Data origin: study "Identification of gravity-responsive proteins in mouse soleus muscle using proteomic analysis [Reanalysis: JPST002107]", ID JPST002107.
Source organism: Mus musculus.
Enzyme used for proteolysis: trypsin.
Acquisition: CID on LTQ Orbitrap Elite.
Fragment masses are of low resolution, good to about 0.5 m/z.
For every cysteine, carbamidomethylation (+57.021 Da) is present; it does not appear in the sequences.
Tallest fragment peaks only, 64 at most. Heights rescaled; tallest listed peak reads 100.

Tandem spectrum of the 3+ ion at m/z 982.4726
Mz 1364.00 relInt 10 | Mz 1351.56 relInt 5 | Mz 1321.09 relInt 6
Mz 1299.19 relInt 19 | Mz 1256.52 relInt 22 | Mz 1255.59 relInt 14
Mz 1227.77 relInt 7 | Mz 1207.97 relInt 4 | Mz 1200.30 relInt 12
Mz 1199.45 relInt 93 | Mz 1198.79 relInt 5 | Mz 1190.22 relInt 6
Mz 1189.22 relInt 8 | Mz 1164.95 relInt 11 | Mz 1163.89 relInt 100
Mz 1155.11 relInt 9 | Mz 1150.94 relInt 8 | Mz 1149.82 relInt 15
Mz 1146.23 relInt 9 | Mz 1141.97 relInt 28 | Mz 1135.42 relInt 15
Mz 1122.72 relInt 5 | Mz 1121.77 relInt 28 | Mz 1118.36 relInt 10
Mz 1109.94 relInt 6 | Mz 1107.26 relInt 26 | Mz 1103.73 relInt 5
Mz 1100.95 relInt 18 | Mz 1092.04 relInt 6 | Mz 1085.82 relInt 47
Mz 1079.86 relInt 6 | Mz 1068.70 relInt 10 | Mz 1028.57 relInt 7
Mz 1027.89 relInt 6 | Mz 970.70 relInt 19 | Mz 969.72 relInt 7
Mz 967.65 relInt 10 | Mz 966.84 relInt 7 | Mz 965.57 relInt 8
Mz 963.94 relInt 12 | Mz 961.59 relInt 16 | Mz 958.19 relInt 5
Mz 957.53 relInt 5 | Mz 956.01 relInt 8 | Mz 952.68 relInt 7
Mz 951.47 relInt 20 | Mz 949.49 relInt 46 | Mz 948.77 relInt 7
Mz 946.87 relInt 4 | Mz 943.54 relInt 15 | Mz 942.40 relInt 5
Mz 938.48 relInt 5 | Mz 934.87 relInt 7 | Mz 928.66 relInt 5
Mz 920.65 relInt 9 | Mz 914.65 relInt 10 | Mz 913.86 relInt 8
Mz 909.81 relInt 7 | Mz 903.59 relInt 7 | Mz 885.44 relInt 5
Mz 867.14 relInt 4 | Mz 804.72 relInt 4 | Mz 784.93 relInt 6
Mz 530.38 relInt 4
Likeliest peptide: FASEIAGVDDLGTTGRGNDMQVGTYIEK isolated at M+1
Estimated probability: 0.35
Precursor neutral mass: 2944.396 Da (M+1 peak)
Interpreted peaks:
y16(2+) 885.44
y17(2+) 913.86
y18(2+) 970.70
y20(2+) 1085.82
y21(2+) 1135.42
y22(2+) 1163.89
y23(2+) 1199.45
y24(2+) 1255.59
y26(2+) 1364.00
y18-H2O(2+) 961.59
b21(2+) or y9 1068.70
b22(2+) or b11 1118.36